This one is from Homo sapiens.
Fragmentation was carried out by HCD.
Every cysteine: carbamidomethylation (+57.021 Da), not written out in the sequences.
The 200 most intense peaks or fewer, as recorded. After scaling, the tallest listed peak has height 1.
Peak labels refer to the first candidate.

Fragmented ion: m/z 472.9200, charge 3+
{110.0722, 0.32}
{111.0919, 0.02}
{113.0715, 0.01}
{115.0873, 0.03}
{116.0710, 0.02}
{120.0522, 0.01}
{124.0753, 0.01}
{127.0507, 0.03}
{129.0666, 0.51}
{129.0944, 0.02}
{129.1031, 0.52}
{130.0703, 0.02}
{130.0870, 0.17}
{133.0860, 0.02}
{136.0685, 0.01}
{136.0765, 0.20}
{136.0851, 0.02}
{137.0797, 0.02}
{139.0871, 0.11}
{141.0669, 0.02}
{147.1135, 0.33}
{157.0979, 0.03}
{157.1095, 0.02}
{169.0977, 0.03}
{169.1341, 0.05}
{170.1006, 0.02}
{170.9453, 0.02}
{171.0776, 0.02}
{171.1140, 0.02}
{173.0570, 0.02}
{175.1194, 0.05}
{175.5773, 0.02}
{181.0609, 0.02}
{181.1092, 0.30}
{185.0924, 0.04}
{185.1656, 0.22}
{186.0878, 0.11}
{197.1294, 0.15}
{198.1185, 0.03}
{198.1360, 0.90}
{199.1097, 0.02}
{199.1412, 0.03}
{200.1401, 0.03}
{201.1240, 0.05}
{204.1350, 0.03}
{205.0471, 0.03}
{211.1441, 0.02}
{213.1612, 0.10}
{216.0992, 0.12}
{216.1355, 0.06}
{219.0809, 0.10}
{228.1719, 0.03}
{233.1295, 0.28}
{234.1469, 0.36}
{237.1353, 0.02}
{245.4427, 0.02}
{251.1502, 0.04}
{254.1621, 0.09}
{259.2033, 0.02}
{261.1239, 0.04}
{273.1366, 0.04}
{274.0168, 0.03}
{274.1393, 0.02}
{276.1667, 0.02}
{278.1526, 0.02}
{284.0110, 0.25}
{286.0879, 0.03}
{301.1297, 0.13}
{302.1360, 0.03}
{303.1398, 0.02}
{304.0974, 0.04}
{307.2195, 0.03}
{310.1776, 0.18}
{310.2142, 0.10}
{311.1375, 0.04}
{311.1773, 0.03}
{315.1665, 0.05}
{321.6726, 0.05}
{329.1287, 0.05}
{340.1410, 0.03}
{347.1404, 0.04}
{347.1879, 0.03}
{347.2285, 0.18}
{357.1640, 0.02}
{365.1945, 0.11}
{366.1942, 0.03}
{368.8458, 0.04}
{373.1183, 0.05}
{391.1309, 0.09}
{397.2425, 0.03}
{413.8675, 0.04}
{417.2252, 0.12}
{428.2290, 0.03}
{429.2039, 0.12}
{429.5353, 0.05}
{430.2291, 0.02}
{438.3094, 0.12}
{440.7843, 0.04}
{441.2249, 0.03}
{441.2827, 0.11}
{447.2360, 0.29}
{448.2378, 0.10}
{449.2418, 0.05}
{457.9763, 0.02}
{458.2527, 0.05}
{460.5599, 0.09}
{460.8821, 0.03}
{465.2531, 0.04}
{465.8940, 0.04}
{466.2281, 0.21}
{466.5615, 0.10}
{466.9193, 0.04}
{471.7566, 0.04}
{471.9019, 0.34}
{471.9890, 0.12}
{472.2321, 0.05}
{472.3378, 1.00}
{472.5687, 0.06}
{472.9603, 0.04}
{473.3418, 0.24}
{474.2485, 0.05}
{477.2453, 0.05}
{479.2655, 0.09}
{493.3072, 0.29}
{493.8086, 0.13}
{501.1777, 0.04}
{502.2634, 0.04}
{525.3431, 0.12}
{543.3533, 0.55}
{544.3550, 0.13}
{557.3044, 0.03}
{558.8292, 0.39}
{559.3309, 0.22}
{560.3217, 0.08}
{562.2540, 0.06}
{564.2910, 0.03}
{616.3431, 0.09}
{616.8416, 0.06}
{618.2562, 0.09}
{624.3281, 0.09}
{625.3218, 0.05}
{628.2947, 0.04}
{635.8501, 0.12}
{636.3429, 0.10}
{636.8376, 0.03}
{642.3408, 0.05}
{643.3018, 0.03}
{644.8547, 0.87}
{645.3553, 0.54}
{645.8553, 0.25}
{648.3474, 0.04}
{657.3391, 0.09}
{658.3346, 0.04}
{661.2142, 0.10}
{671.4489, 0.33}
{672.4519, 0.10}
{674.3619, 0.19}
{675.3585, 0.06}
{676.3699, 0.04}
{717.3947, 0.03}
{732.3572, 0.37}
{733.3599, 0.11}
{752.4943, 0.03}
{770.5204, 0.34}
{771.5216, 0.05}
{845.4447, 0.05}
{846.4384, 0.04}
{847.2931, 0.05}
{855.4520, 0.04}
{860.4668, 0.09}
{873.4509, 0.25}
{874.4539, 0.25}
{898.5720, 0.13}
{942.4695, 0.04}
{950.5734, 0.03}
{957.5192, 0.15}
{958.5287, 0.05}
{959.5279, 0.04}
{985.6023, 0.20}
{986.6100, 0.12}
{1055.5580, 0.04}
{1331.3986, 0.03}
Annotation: 147.11 y1+ | 234.15 y2+ | 347.23 y3+ | 543.35 y5+ | 671.45 y6+ | 770.52 y7+ | 898.57 y8+ | 985.60 y9+ | 493.31 y9++ | 558.83 y10++ | 616.34 y11++ | 644.85 y12++ | 129.07 b2+ | 186.09 b3+ | 129.10 y1-H2O+ | 130.09 y1-NH3+ | 216.14 y2-H2O+ | 525.34 y5-H2O+ | 440.78 y8-H2O++ | 441.28 y8-NH3++ | 635.85 y12-H2O++ | 636.34 y12-NH3++ | 501.18 b6-H2O+ | 466.92 p-H2O+++ | 304.10 GDM internal | 310.21 PVL internal | 315.17 SQV internal | 329.13 MSQ-H2O internal | 347.14 MSQ internal | 391.13 GDMS internal | 438.31 KPVL internal | 130.07 b2+ 13C | 493.81 y9++ 13C | 544.36 y5+ 13C | 559.33 y10++ 13C | 616.84 y11++ 13C | 645.36 y12++ 13C | 645.86 y12++ 13C2 | 672.45 y6+ 13C | 771.52 y7+ 13C | 986.61 y9+ 13C
What it could be:
1) GAGDMSQVKPVLSK (confidence 90%)
Modified residues: none; Calculated monoisotopic mass: 1415.7442 Da; Error: -4.3 ppm; Bonds covered: 11 of 13; Source protein: C-Jun-amino-terminal kinase-interacting protein 3 (MAPK8IP3, Q9UPT6); Protein positions: 1307-1320; Taxon: Homo sapiens; Neutral mass: 1415.738 Da; Order taken from the database: G1-A2, P10-V11